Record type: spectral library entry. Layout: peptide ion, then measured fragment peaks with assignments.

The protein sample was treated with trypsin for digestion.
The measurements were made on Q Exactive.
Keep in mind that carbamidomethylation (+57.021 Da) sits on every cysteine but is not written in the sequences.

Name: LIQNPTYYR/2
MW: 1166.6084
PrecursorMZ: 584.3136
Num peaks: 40
101.069 337
129.102 169
136.076 270 imm(Y)
175.119 247 y1
181.061 78
181.097 71 internal PT-18
187.145 51
197.104 52
198.088 97
199.108 53 internal PT
199.181 522 a2
209.056 48
225.099 109
226.083 108
227.176 101 b2
237.124 138
242.151 48 internal IQ
243.109 80 internal QN
295.141 43
299.141 54
315.177 58
321.156 83 y2-17
322.138 53
338.184 97 y2
344.161 44
406.170 42
484.218 68 y3-17
501.247 116 y3
602.295 139 y4
621.281 55
681.337 52 y5-18
682.325 119 y5-17
699.346 999 y5
779.338 68
796.370 59 y6-17
813.390 506 y6
881.517 84
923.435 112 y7-18
924.426 227 y7-17
941.449 557 y7
Match confidence: confident

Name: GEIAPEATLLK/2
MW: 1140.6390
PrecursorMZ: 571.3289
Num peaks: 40
102.056 101 imm(E)
120.081 134
129.103 167 y1-18
130.087 108 y1-17
136.076 57
141.066 217
147.113 177 y1
157.134 98 internal IA-28
159.077 344 a2
185.129 65 internal IA
187.072 696 b2
199.108 137 internal PE-28
213.087 64
215.140 74 internal TL
227.103 259 internal PE
260.198 120 y2
268.166 119 internal ATL-18
272.161 115 a3
284.125 54
286.176 46 internal ATL
298.140 464 internal APE
300.156 366 b3
373.282 87 y3
381.178 310
399.188 234 internal PEAT
452.216 57
466.265 70
474.330 94 y4
484.278 171
494.262 235
512.273 200 internal PEATL
545.367 169 y5
565.302 53
583.309 56
597.363 103
607.349 51
625.357 78 internal PEATLL
674.414 130 y6
771.463 999 y7
842.501 217 y8
Match confidence: confident

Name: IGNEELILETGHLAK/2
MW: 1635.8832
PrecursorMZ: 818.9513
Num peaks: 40
110.072 298 imm(H)
129.103 273 y1-18
130.086 143 y1-17
147.113 401 y1
171.113 171 b2
172.073 233 internal GN
244.093 324 internal NE
251.150 226 internal HL
258.146 224
272.176 522
276.156 232
284.090 193
285.157 210 b3
296.135 158 internal TGH
300.172 999
301.114 271 internal GNE
372.177 140 internal EEL
373.135 177 internal NEE
407.201 364
413.133 263
413.255 252
414.198 156 b4
468.295 181 y4
498.220 196
510.268 148
520.284 297
525.314 219 y5
526.217 243 b5-17
538.263 279
543.240 146 b5
609.299 169
611.305 198
623.352 273
626.363 309 y6
651.350 447
755.409 297 y7
764.431 269
868.497 906 y8
981.575 638 y9
1094.655 456 y10
Match confidence: confident

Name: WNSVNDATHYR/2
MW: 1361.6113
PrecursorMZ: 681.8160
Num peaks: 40
110.072 193 imm(H)
129.103 658
130.065 135
132.081 137
147.113 92
158.092 121 y1-17
159.092 900 imm(W)
159.113 84
170.060 246
175.119 406 y1
184.108 170
212.140 275
214.098 264
230.077 87
276.139 162
284.104 335 b2-17
301.123 173
327.166 88
333.188 92
338.182 134 y2
353.125 82
371.137 84 b3-17
391.165 100
414.200 82
430.204 114
447.232 373
475.241 119 y3
560.316 362
576.291 82 y4
647.326 425 y5
673.404 904
762.353 82 y6
786.482 719
857.518 321
876.396 529 y7
971.567 539
975.465 99 y8
1062.493 493 y9
1086.591 999
1176.538 176 y10
Match confidence: confident

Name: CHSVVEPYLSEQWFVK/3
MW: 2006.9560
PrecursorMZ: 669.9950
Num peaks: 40
101.071 83 imm(Q)
102.056 100 imm(E)
110.072 66 imm(H)
120.081 174 imm(F)
129.103 139 y1-18
130.087 114 y1-17
131.118 158
133.044 123 a1
136.076 277 imm(Y)
147.113 162 y1
151.051 103
157.134 597
173.128 69
175.120 126
185.129 604
199.181 106
201.124 130
233.129 166
274.124 95
298.098 267 b2
298.212 89
317.177 68
343.143 129
345.143 99 internal SEQ
361.155 137
385.129 118 b3
393.250 72 y3
406.206 230
466.187 125 b4-18
484.197 134 b4
569.268 522
583.264 197 b5
682.354 518
694.298 70 b6-18
712.311 459 b6
795.438 278
882.470 853
923.461 243 y7
1042.503 999
1155.588 270
Match confidence: confident